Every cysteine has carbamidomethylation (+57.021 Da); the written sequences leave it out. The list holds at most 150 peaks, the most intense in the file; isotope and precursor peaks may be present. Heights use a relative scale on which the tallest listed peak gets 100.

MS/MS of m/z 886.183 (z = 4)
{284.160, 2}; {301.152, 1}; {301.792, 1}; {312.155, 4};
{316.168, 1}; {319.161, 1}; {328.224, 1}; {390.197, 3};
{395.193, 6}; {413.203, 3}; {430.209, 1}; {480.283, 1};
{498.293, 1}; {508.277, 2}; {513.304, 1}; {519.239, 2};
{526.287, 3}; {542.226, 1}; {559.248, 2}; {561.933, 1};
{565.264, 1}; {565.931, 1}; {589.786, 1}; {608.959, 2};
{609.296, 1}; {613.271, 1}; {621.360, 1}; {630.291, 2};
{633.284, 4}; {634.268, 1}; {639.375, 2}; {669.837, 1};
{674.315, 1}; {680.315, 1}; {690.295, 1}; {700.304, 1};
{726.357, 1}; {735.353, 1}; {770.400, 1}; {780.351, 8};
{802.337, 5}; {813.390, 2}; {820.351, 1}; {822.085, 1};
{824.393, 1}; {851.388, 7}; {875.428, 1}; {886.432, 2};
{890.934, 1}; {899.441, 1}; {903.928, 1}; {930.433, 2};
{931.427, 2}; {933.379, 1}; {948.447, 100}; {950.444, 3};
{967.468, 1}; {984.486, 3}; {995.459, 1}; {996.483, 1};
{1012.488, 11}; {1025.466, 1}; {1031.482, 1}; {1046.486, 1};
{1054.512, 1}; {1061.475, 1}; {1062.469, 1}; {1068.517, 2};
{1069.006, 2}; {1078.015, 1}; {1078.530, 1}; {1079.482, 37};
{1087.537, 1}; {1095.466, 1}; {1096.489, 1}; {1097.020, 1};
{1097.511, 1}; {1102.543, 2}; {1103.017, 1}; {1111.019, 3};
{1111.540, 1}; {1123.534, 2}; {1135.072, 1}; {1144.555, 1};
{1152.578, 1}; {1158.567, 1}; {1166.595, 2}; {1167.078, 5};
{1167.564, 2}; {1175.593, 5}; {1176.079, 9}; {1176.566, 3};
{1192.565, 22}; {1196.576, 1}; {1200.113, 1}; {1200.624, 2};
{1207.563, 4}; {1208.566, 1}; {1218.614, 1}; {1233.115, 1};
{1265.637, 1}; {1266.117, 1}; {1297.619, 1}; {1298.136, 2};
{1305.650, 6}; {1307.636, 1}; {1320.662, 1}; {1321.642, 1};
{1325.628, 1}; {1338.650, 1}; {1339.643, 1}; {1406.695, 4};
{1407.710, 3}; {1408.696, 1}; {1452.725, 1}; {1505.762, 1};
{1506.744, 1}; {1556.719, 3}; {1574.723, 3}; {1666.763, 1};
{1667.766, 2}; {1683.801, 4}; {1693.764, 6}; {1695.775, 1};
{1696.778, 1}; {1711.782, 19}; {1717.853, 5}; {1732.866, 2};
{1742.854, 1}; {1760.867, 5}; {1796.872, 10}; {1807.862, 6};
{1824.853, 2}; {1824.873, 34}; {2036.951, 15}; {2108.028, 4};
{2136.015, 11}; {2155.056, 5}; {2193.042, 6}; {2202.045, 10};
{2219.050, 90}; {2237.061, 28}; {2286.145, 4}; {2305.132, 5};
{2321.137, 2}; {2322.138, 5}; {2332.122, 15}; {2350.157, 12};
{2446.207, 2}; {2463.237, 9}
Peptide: KGDVLM(ox)TNHPSYGGTHLPDVTLIMPAFNEAGDK
How sure: confident
Modified residues: oxidation on M6 | Molecular formula: C155H241N41O50S2 | Calculated monoisotopic mass: 3540.7017 Da | Share of listed intensity explained: 76% | Backbone bonds with an ion: 21 of 32 | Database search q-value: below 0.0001 | From protein: 5-oxoprolinase (SMACR_03136, A0A8S8ZXX1) | Location: 855-887 | Species: Sordaria macrospora | Measured neutral mass: 3540.703 Da | Residues the ladder does not order: K1-D3, V4-L5, M6-N8, P10-S11, G13-T15, P18-D19, G31-K33
Annotated peaks: 301.152 (b3), 312.155 (int. PDV), 319.161 (y3), 328.224 (int. TLI), 390.197 (y4), 413.203 (int. PDVT), 430.209 (int. PAFN), 513.304 (b5), 519.239 (y5), 526.287 (int. PDVTL), 559.248 (int. PAFNE), 589.786 (b11-18^2+), 608.959 (b17^3+), 609.296 (b17^3+ iso1), 630.291 (int. PAFNEA), 633.284 (y6), 639.375 (int. PDVTLI), 680.315 (b12^2+), 780.351 (y7), 851.388 (y8), 875.428 (b8), 903.928 (b17-18^2+), 930.433 (y9-18), 948.447 (y9), 984.486 (y18^2+), 995.459 (b9-17), 1012.488 (b9), 1061.475 (y10-18), 1068.517 (b20^2+), 1079.482 (y10), 1192.565 (y11), 1196.576 (b11), 1305.650 (y12), 1325.628 (y25-17^2+), 1406.695 (y13), 1505.762 (y14), 1556.719 (b15-18), 1574.723 (b15), 1693.764 (b16-18), 1711.782 (b16), 1717.853 (y16), 1760.867 (b17-64), 1796.872 (a17), 1824.873 (b17), 2036.951 (b19), 2108.028 (y20-18), 2136.015 (b20), 2219.050 (b21-18), 2237.061 (b21), 2286.145 (b22-64), 2322.138 (a22), 2332.122 (b22-18), 2350.157 (b22), 2446.207 (b23-17), 2463.237 (b23)

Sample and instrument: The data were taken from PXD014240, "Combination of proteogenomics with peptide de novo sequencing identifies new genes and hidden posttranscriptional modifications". The biological material was derived from Sordaria macrospora. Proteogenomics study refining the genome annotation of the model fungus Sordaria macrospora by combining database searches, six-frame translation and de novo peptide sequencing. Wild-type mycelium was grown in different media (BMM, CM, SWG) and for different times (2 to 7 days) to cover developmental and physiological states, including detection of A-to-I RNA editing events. Sample details: strain: R19027 (wild type); genotype: wild type; genome: PRJNA391581; material: mycelium; time: 7 days; medium: BMM liquid medium; method: trypsin digestion, pH 8. Digestion: trypsin.